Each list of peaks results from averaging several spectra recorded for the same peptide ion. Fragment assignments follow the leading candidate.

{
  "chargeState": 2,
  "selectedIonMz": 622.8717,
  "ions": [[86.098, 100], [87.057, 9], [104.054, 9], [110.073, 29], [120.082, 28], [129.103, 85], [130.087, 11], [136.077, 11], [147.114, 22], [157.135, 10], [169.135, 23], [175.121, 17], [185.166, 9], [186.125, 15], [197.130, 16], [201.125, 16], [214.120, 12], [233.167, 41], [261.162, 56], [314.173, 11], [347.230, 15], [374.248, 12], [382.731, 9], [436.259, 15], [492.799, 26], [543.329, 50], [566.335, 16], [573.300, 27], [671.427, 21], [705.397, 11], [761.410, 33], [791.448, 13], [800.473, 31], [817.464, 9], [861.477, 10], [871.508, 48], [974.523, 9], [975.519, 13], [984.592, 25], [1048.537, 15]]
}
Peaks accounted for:
86.098  imm. L/I
120.082  imm. F
175.121  y1
201.125  SL internal
233.167  a2
261.162  b2
314.173  IAE internal
374.248  b3
436.259  y8^2
492.799  y9^2
543.329  y5
566.335  y10^2
671.427  y6
800.473  y7
871.508  y8
984.592  y9
What it could be:
1) LFIAEKPSLAR, probability 99%
Mods: none
Explained intensity: 55%
Cleavages seen: 7 of 10

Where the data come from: The sample material stems from Escherichia coli. Method used for fragmentation: HCD.